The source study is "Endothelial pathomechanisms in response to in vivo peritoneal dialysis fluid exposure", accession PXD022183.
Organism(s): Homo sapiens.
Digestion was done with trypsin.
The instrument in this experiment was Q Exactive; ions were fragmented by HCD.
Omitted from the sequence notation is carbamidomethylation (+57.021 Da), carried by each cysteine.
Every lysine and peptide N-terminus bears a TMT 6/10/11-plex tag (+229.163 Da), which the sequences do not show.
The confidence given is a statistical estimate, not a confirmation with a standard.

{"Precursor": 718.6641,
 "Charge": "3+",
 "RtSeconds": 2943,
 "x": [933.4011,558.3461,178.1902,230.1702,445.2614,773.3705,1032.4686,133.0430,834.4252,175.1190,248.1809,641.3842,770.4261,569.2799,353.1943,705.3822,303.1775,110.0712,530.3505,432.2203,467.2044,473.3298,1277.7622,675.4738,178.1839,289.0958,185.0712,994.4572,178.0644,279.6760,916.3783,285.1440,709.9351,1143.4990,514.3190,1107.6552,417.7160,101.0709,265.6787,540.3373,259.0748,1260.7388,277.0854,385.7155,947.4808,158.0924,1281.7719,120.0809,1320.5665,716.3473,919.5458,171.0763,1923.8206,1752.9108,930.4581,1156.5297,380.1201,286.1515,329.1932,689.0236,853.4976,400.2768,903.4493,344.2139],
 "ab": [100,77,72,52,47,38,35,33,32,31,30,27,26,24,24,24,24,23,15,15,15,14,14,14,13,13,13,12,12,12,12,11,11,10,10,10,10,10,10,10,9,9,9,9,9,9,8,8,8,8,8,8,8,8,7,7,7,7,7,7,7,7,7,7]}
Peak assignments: 175.1190 is y1 | 303.1775 is y2 | 432.2203 is y3 | 569.2799 is y4 | 285.1440 is y4++ | 716.3473 is y5 | 773.3705 is y6 | 933.4011 is y7 | 467.2044 is y7++ | 1032.4686 is y8 | 1320.5665 is y10 | 344.2139 is b1 | 445.2614 is b2 | 558.3461 is b3 | 705.3822 is b4 | 834.4252 is b5 | 994.4572 is b6 | 158.0924 is y1-NH3 | 286.1515 is y2-NH3 | 916.3783 is y7-NH3 | 1143.4990 is y9-NH3 | 540.3373 is b3-H2O | 641.3842 is b4-CH4SO | 770.4261 is b5-CH4SO | 930.4581 is b6-CH4SO | 530.3505 is a3 | 259.0748 is internal-M[+15.9949]E-H2O | 277.0854 is internal-M[+15.9949]E | 289.0958 is internal-CQ | 101.0709 is Q immonium | 110.0712 is H immonium | 120.0809 is F immonium | 133.0430 is C(cam) immonium | 230.1702 is tag ion
Likeliest peptide: NTIM[+15.9949]ECQVCGFHEQR
Confidence: very strong
Chemical formula: C85[13C]4H141N26[15N]O29S3
Theoretical neutral mass: 2152.9655 Da
Protein match: Thrombospondin-3 (THBS3, P49746)
Protein positions: 261-275
Taxon: Homo sapiens
Neutral mass: 2152.970 Da
Stretches of unproven order: none